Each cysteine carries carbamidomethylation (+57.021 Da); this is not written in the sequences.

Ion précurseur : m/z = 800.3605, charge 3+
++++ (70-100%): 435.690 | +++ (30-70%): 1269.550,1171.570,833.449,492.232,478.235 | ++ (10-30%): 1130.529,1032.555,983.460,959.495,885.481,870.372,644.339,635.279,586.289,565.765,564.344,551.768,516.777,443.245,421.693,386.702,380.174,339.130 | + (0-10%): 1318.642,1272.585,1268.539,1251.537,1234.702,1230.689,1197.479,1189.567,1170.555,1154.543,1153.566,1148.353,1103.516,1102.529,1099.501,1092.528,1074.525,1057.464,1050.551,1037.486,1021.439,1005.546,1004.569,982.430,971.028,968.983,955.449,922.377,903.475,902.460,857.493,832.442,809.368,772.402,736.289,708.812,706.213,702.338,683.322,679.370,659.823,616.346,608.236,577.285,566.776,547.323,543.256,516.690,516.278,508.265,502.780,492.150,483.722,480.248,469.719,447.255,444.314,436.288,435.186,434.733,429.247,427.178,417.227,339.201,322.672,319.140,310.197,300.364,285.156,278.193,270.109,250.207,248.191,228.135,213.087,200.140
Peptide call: FR(+6)HS(ph)QQLFPDGS(ph)PGDQWVK(+4)
Confidence: near certain, 99%
Not ruled out: none close
Formula: C95[13C]6H143[2H]4N29O35P2
Monoisotopic mass: 2398.0542 Da
Precursor error: +2.3 ppm
Share of listed intensity explained: 66%
Bonds covered: 11 of 18
Protein match: m7GpppN-mRNA hydrolase (DCP2, Q8IU60)
Protein positions: 273-291
Fragment ions:
  250.207 y2 +VK(+4)
  436.288 y3 +W
  564.344 y4 +Q
  679.370 y5 +D
  833.449 y7 +PG
  417.227 y7^2
  1057.464 y9 +GS(ph)
  1269.550 y11 +PD
  635.279 y11^2
  708.812 y12^2 +F
  310.197 b2 +FR(+6)
  447.255 b3 +H
  870.372 b6 +S(ph)QQ
  435.690 b6^2
  983.460 b7 +L
  492.232 b7^2
  1130.529 b8 +F
  565.765 b8^2
  547.323 y4-NH3
  902.460 y8-H3PO4
  982.430 y8-H2O
  959.495 y9-H3PO4
  480.248 y9-H3PO4^2
  1074.525 y10-H3PO4
  1171.570 y11-H3PO4
  1251.537 y11-H2O
  586.289 y11-H3PO4^2
  1318.642 y12-H3PO4
  659.823 y12-H3PO4^2
  429.247 b3-H2O
  516.278 b4-H3PO4
  644.339 b5-H3PO4
  322.672 b5-H3PO4^2
  772.402 b6-H3PO4
  386.702 b6-H3PO4^2
  427.178 b6-NH3^2
  885.481 b7-H3PO4
  443.245 b7-H3PO4^2
  483.722 b7-NH3^2
  1032.555 b8-H3PO4
  516.777 b8-H3PO4^2
  1102.529 a8
  213.087 internal PD
  270.109 internal PDG

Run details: The sample comes from Homo sapiens. Recorded for this sample: strain: Jurkat (CD22BBz CAR clone) co-incubated with NALM6; material: cells; time: 15 min co-incubation; extract: phosphopeptides (TiO2 and Fe-NTA enrichment); fraction: high pH fraction 11. Digestion of the proteins employed trypsin. Measured on Q Exactive HF-X (HCD).